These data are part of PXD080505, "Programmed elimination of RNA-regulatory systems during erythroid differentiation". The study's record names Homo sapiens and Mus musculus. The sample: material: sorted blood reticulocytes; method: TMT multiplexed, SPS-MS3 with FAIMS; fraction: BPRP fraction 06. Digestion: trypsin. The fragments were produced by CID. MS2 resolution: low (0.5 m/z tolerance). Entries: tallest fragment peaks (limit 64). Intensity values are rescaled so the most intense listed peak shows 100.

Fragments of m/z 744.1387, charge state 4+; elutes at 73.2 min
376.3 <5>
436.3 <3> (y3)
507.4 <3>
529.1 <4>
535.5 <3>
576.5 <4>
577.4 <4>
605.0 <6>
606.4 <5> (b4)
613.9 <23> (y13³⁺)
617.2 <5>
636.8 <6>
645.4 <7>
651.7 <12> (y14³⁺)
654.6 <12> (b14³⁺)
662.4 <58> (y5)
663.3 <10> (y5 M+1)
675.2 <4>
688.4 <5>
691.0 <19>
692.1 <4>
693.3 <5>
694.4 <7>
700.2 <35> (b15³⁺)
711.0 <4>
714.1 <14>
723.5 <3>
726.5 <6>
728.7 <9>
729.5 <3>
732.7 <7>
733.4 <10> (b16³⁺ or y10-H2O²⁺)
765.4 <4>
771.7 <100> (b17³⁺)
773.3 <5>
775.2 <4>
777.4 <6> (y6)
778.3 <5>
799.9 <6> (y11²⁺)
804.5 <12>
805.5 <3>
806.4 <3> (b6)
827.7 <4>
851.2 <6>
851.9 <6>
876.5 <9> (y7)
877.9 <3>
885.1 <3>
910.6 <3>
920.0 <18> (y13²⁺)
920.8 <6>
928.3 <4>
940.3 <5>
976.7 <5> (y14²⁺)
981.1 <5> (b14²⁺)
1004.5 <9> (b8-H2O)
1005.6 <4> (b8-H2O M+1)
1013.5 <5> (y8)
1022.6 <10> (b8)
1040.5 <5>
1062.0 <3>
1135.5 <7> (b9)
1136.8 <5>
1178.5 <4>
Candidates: {"(tmt)-GTFASLSELHCDK(tmt)LHVDPENFR": 0.99}
Modifications: a TMT 6/10/11-plex tag on the N-terminus and a TMT 6/10/11-plex tag on K13
Elemental formula: C126[13C]8H207N33[15N]2O39S
Calculated monoisotopic mass: 2972.5220 Da
Precursor error: +1.2 ppm